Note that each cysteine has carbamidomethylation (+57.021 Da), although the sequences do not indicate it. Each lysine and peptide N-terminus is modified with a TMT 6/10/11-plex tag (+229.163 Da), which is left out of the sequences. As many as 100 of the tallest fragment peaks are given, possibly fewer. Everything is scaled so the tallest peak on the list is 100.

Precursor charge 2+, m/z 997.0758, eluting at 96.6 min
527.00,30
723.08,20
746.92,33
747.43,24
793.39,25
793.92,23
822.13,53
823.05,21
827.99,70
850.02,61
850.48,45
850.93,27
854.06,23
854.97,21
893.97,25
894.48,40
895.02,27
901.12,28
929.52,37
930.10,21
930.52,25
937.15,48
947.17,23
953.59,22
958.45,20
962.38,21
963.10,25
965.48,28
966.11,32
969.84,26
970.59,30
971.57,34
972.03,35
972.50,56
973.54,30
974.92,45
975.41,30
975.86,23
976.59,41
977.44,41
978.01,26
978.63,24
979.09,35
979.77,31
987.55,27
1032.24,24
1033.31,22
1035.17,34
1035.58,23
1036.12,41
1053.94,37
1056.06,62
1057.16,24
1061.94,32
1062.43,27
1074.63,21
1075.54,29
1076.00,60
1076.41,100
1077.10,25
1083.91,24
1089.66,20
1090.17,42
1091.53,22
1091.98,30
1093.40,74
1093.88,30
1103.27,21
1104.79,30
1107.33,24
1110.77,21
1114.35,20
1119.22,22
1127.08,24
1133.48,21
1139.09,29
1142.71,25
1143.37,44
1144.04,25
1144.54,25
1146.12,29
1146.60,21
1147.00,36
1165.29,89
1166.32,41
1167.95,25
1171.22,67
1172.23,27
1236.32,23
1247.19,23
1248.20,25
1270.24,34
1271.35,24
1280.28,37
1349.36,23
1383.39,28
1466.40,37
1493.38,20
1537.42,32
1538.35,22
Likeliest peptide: LLAWDLDDVLYAK
Confidence: good, 90%
Lower-ranked matches: none
Formula: C89[13C]8H151N17[15N]2O25
Monoisotopic mass: 1992.1338 Da
Precursor mass error: +1.6 ppm
Share of listed intensity explained: 21%
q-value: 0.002
Protein match: Galactose-3-O-sulfotransferase 3 (GAL3ST3, Q96A11)
Location: 254-266
Species: Homo sapiens
Observed mass: 1992.137 Da
Residues the ladder does not order: L1-L2, L6-D7, Y11-K13
Ion assignments: 527.00 = b3 | 723.08 = y4 | 822.13 = y5 | 823.05 = y5 iso1 | 827.99 = b5 | 937.15 = y6 | 1165.29 = y8 | 1166.32 = y8 iso1 | 1171.22 = b8 | 1172.23 = b8 iso1 | 1270.24 = b9 | 1271.35 = b9 iso1 | 1280.28 = y9 | 1383.39 = b10 | 1466.40 = y10 | 1537.42 = y11 | 1538.35 = y11 iso1

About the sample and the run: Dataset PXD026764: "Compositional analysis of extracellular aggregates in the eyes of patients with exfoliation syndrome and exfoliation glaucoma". The sample is from Homo sapiens. Experimental condition: material: lens capsule; fraction: 40% acetonitrile elution step. Digestion of the proteins employed trypsin. The fragmentation method was CID, and the measurements were made on Orbitrap Fusion. MS2 resolution: low (0.5 m/z tolerance).